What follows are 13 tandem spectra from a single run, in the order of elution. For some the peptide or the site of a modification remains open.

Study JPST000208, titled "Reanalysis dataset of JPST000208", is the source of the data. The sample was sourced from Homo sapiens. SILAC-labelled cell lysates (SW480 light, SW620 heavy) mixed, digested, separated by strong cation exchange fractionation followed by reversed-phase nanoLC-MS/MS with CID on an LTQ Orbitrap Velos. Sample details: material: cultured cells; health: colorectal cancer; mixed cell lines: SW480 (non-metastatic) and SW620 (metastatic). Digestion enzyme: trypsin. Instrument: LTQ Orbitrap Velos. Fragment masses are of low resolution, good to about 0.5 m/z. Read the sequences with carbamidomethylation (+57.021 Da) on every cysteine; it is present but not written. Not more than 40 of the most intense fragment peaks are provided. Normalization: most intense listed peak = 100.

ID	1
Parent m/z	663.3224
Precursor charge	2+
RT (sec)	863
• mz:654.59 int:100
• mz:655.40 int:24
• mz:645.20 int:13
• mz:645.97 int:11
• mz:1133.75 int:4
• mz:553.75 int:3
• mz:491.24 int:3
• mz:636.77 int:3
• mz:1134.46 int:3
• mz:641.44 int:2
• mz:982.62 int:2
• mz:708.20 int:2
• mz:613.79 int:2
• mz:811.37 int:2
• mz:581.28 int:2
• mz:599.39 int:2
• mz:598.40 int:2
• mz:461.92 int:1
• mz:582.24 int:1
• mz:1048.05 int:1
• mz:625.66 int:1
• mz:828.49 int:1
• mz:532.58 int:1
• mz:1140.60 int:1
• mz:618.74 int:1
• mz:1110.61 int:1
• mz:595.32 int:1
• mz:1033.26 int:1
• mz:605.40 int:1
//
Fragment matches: b12-H2O = 1133.75 | b12-NH3 = 1134.46 | precursor-H2O++ = 654.59
Top candidate: THDGSRASPGANR [0.60]; alternatively anything else [0.40]

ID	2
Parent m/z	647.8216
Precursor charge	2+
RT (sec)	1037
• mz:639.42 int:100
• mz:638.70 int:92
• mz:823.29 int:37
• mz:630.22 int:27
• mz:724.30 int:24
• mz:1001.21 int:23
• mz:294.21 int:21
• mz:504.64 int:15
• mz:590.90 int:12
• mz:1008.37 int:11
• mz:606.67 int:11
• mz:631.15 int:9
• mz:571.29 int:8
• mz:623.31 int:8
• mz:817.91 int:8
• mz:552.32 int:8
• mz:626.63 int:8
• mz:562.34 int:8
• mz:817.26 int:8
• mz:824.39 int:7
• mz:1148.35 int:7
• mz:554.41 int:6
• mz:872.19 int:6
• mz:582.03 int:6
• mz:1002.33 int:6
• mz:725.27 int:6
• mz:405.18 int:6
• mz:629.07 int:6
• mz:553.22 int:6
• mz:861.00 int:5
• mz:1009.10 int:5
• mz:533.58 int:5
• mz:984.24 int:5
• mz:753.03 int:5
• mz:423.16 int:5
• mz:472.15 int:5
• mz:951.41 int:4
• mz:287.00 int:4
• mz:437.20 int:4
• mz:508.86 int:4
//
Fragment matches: y2 = 294.21 | y3 = 423.16 | y4 = 552.32 | y5 = 623.31 | y6 = 724.30 | y7 = 823.29 | y8 = 951.41 | y9 = 1008.37 | y9++ = 504.64 | y10++ = 562.34 | y11++ = 590.90 | b3 = 287.00 | b5 = 472.15 | b6 = 571.29 | b9 = 872.19 | b10 = 1001.21 | b11 = 1148.35 | y3-H2O = 405.18 | b10-NH3 = 984.24 | precursor-H2O++ = 638.70 | y7 iso1 = 824.39 | b10 iso1 = 1002.33
Top candidate: NGDGKVTAEEFK [0.99]
Matched intensity: 59%

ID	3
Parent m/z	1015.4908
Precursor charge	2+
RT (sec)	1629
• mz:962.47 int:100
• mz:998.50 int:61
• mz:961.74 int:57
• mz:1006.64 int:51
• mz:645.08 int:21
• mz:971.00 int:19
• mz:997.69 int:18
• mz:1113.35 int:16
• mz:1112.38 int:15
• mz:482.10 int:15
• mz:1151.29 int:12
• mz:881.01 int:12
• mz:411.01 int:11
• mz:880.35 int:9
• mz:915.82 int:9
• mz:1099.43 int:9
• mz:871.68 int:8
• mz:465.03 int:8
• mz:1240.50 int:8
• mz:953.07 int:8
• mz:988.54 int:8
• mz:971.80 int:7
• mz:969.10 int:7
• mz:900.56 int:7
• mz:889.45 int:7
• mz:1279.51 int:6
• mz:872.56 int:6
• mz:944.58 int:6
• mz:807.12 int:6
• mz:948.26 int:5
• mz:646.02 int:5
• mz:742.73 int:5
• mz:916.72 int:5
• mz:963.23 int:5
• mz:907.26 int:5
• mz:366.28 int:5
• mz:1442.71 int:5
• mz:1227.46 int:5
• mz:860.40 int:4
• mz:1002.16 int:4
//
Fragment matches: y9 = 1112.38 | y10 = 1240.50 | y16++ = 915.82 | b16++ = 889.45 | b17++ = 971.00 | b5-NH3 = 411.01 | b6-NH3 = 482.10 | b7-NH3 = 645.08 | b9-H2O = 900.56 | b11-NH3 = 1099.43 | b12-NH3 = 1227.46 | b10-H2O or y8-H2O = 997.69 | b10-NH3 or y8-NH3 = 998.50 | precursor-H2O++ = 1006.64 | b7-NH3 iso1 = 646.02
Top candidate: QANGGAYQKPTKQEEFYA [0.90]
Matched intensity: 45%

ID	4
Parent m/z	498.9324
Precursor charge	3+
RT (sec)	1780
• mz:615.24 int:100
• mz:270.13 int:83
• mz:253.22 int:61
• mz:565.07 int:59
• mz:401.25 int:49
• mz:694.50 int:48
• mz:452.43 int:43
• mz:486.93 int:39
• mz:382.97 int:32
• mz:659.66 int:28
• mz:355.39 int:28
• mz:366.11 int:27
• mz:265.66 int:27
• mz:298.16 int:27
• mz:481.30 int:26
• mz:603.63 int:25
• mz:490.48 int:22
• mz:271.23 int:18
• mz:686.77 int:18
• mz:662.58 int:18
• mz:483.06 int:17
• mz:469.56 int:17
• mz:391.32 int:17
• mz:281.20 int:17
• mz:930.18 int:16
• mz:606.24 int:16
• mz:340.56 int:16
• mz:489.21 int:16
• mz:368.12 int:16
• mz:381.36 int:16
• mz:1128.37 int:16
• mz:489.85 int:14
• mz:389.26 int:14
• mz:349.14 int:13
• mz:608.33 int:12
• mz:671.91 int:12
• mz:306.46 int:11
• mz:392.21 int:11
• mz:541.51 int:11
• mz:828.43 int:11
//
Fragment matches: none made
Top candidate: not identified

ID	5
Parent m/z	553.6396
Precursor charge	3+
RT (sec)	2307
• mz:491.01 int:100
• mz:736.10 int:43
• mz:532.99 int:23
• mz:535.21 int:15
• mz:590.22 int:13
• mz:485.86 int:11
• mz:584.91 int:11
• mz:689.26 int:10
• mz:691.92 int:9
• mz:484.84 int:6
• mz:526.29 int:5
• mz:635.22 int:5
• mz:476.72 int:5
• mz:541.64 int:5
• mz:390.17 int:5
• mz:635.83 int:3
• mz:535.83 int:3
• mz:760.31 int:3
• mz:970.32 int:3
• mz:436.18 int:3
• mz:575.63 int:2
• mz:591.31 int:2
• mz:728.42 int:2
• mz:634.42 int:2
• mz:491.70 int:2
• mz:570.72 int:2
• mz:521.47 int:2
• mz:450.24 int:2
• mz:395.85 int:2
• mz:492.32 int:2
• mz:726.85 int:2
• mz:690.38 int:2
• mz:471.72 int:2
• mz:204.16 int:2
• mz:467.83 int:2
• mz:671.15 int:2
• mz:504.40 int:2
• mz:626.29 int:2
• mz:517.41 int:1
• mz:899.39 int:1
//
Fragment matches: y4 = 390.17 | y5 = 491.01 | y6 = 590.22 | y7 = 689.26 | y8 = 760.31 | y15++ = 736.10 | b9 = 899.39 | b9++ = 450.24 | b10 = 970.32 | b10++ = 485.86 | b11++ = 535.21 | b12++ = 584.91 | b13++ = 635.22 | b15++ = 728.42 | b10-H2O++ = 476.72 | y6 iso1 = 591.31 | y7 iso1 = 690.38
Top candidate: TSPGSLDKIAVVTADGK [0.99]
Matched intensity: 73%

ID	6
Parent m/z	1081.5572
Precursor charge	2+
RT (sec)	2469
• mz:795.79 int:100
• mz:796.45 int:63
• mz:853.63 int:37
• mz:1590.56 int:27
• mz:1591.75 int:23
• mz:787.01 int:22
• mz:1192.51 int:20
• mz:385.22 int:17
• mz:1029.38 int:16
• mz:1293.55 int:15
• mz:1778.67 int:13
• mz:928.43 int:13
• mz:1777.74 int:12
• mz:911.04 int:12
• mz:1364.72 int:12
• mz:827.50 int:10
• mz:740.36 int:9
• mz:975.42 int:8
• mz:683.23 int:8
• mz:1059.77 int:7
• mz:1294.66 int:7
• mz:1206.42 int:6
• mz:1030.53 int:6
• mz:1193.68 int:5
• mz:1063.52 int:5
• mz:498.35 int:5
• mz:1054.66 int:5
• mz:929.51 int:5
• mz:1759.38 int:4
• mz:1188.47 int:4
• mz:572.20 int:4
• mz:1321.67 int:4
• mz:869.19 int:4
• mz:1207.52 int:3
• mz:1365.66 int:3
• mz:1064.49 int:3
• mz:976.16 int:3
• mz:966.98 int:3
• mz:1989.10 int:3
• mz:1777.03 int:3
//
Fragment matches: y3 = 385.22 | y4 = 498.35 | y6 = 683.23 | y7 = 740.36 | y8 = 827.50 | y9 = 928.43 | y10 = 1029.38 | y11 = 1192.51 | y12 = 1293.55 | y13 = 1364.72 | y15 = 1590.56 | y15++ = 795.79 | y16++ = 853.63 | y17++ = 911.04 | y18++ = 975.42 | b5 = 572.20 | b8 = 869.19 | b17 = 1777.74 | y15-H2O++ = 787.01 | a11 = 1206.42 | y9 iso1 = 929.51 | y10 iso1 = 1030.53 | y11 iso1 = 1193.68 | y12 iso1 = 1294.66 | y13 iso1 = 1365.66 | y15 iso1 = 1591.75 | b17 iso1 = 1778.67
Top candidate: VLEDDPEATYTTSGGKIPIR [0.99]
Matched intensity: 79%

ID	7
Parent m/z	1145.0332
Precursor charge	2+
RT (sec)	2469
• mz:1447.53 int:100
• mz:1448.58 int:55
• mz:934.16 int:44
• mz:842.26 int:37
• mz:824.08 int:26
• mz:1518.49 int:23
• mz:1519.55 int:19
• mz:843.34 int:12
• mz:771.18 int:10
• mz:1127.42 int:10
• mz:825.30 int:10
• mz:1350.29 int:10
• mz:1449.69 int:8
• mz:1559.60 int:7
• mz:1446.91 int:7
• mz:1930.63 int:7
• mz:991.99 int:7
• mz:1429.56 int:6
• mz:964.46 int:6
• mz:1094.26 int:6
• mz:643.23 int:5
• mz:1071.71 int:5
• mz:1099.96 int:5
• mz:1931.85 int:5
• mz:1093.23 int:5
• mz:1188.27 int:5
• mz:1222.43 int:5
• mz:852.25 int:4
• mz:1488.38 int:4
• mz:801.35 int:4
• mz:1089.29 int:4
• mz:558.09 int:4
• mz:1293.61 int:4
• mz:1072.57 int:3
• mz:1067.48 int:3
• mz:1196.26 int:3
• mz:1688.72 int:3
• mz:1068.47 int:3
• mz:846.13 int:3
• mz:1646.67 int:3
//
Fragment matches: y7 = 801.35 | y8 = 964.46 | y9 = 1093.23 | y10 = 1222.43 | y11 = 1293.61 | y12 = 1350.29 | y13 = 1447.53 | y14 = 1518.49 | y15 = 1646.67 | y16++ = 852.25 | y17++ = 934.16 | b5 = 643.23 | b6 = 771.18 | b7 = 842.26 | b10 = 1067.48 | b11 = 1196.26 | b13 = 1488.38 | b14 = 1559.60 | b17 = 1930.63 | y13-H2O = 1429.56 | a4 = 558.09 | b7-H2O or y15++ = 824.08 | b7 iso1 = 843.34 | y13 iso1 = 1448.58 | y14 iso1 = 1519.55
Top candidate: FCDYGKAPGAEEYAQQDVLK [0.99]
Matched intensity: 83%

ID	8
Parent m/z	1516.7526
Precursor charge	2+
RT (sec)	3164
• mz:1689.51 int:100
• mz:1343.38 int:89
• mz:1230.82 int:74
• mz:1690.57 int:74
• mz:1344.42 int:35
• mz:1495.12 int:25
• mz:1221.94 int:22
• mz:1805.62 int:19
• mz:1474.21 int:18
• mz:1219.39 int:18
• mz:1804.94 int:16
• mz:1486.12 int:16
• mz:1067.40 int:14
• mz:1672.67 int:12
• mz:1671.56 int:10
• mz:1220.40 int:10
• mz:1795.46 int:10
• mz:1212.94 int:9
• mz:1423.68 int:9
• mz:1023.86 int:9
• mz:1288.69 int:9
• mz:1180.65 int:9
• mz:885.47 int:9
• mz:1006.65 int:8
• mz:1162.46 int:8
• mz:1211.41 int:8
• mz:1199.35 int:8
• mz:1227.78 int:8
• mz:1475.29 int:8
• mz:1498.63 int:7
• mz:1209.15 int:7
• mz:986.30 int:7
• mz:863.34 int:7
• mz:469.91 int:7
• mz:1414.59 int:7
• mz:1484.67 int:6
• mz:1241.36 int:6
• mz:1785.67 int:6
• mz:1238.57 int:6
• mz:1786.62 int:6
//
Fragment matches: y7 = 863.34 | y10 = 1219.39 | y15 = 1689.51 | y16 = 1804.94 | y19++ = 1067.40 | y22++ = 1230.82 | y26++ = 1423.68 | b13 = 1343.38 | y15-H2O = 1671.56 | y26-H2O++ = 1414.59 | b12-NH3 = 1211.41 | a18 = 1785.67 | y10 iso1 = 1220.40 | b13 iso1 = 1344.42 | y15-H2O iso1 = 1672.67 | y15 iso1 = 1690.57
Top candidate: VSGTLDTPEKTVDSQGPTPVCTPTFLER [0.90]
Matched intensity: 66%

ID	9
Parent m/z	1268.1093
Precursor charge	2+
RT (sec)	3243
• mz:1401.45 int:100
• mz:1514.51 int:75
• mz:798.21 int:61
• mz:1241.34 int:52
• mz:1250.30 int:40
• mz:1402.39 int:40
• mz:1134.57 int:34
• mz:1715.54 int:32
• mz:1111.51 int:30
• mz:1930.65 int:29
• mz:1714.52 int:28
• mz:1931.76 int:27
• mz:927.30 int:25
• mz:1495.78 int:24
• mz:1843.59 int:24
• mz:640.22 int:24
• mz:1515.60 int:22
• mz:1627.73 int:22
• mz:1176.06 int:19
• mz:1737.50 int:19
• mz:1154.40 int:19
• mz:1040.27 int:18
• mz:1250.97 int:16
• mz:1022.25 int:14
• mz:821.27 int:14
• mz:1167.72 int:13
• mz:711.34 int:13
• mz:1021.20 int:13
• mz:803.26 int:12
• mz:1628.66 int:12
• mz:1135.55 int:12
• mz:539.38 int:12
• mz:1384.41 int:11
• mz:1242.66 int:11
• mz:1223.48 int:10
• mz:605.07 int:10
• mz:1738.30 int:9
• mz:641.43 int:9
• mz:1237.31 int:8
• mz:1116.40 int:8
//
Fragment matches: y4 = 539.38 | y5 = 640.22 | y6 = 711.34 | y7 = 798.21 | y8 = 927.30 | y9 = 1040.27 | y10 = 1154.40 | y11 = 1241.34 | y12 = 1401.45 | y13 = 1514.51 | y14 = 1627.73 | y15 = 1714.52 | y16 = 1843.59 | y17 = 1930.65 | y19++ = 1111.51 | y20++ = 1176.06 | b5 = 605.07 | b7 = 821.27 | b9 = 1021.20 | b10 = 1134.57 | b13 = 1495.78 | b15 = 1737.50 | y9-H2O = 1022.25 | y12-NH3 = 1384.41 | b7-H2O = 803.26 | b10-H2O = 1116.40 | y11-H2O or y21-H2O++ = 1223.48 | b10 iso1 = 1135.55 | y12 iso1 = 1402.39 | y13 iso1 = 1515.60 | y14 iso1 = 1628.66 | y15 iso1 = 1715.54 | y17 iso1 = 1931.76
Top candidate: AIEKYSESLLCSNLESATYSNR [0.99]
Matched intensity: 89%

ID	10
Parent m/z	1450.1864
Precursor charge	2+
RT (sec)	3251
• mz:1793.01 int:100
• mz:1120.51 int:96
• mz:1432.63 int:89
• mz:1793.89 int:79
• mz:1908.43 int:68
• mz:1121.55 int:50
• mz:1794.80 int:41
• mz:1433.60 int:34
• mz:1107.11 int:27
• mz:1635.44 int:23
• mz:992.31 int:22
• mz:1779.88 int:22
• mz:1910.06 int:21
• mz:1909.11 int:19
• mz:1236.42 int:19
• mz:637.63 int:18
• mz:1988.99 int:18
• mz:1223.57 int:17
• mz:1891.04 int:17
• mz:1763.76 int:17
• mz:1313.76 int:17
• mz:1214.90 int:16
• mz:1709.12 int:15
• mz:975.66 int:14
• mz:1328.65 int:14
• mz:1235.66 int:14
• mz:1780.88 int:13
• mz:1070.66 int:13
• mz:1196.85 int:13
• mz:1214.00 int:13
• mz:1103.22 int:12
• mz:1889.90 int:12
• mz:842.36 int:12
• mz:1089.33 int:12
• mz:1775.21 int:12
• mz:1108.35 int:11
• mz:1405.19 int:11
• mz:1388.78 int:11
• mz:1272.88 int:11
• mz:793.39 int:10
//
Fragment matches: y5 = 637.63 | y9 = 1120.51 | y10 = 1235.66 | y16 = 1793.01 | y17 = 1908.43 | y22++ = 1272.88 | b8 = 992.31 | b16 = 1779.88 | y17-NH3 = 1891.04 | b8-NH3 = 975.66 | b9-H2O = 1089.33 | y9 iso1 = 1121.55 | b16 iso1 = 1780.88 | y16 iso1 = 1793.89
Top candidate: LNQVCFDDDGTSSPQDRLTLSQFQK [0.90]
Matched intensity: 51%

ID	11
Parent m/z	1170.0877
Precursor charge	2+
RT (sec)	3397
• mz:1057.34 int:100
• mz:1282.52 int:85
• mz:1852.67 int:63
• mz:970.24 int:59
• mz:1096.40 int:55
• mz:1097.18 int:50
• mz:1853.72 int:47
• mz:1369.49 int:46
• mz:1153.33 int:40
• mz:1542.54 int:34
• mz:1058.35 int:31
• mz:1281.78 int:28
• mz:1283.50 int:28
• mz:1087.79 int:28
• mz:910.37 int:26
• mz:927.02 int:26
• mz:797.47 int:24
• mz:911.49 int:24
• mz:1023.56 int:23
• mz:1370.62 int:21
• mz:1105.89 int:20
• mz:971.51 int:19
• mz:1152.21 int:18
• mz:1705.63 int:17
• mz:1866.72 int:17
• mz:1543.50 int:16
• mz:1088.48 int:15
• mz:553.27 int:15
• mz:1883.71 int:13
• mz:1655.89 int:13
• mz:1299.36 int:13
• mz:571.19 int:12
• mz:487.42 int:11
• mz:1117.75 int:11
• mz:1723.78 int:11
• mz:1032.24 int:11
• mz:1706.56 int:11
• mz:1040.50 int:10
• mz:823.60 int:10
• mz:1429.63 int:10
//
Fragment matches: y8 = 970.24 | y9 = 1057.34 | y11 = 1299.36 | y13 = 1542.54 | y14 = 1655.89 | y16 = 1883.71 | y20++ = 1105.89 | b7 = 571.19 | b9 = 797.47 | b11 = 1040.50 | b12 = 1153.33 | b13 = 1282.52 | b14 = 1369.49 | b17 = 1723.78 | b18 = 1852.67 | b18++ = 927.02 | b21++ = 1096.40 | y16-NH3 = 1866.72 | b7-H2O = 553.27 | b17-H2O = 1705.63 | y9 iso1 = 1058.35 | b13 iso1 = 1283.50 | b14 iso1 = 1370.62 | y13 iso1 = 1543.50 | b17-H2O iso1 = 1706.56 | b18 iso1 = 1853.72
Top candidate: AGAAGKDLLNELESPKEEPIEE [0.99]
Matched intensity: 74%

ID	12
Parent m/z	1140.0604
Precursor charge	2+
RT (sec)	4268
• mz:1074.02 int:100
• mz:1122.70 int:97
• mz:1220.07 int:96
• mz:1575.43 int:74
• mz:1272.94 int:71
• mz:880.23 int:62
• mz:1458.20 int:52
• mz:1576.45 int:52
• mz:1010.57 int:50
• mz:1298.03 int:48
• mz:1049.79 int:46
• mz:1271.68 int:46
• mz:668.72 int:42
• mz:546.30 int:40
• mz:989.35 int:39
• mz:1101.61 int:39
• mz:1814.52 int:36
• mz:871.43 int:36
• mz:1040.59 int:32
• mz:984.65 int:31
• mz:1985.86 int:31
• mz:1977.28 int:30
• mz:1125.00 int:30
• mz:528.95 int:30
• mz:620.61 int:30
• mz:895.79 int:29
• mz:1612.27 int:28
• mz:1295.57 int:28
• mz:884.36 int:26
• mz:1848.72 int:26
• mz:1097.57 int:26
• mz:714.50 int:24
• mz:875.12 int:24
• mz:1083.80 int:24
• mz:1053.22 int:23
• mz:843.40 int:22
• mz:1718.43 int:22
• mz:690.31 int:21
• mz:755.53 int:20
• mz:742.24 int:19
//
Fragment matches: y5 = 546.30 | y12 = 1295.57 | b6 = 742.24 | b7 = 871.43 | b8 = 984.65 | b9 = 1097.57 | a6 = 714.50 | a7 = 843.40
Top candidate: DVQENRELLESFDSALQSAK [0.90]
Matched intensity: 14%

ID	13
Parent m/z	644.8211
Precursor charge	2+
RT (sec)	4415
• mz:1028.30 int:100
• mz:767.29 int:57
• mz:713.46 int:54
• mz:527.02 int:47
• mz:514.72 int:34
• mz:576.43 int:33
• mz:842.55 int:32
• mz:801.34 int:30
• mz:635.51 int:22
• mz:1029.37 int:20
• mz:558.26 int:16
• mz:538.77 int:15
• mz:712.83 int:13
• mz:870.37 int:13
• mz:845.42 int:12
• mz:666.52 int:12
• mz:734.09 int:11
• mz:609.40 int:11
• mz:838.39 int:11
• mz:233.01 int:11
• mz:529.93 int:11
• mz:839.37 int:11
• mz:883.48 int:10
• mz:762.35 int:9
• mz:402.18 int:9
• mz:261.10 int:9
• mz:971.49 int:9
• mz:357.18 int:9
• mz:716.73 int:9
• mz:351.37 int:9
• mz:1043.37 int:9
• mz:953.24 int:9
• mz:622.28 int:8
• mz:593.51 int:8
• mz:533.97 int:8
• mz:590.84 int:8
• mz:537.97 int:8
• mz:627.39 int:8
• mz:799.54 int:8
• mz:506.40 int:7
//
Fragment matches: none made
Top candidate: unidentified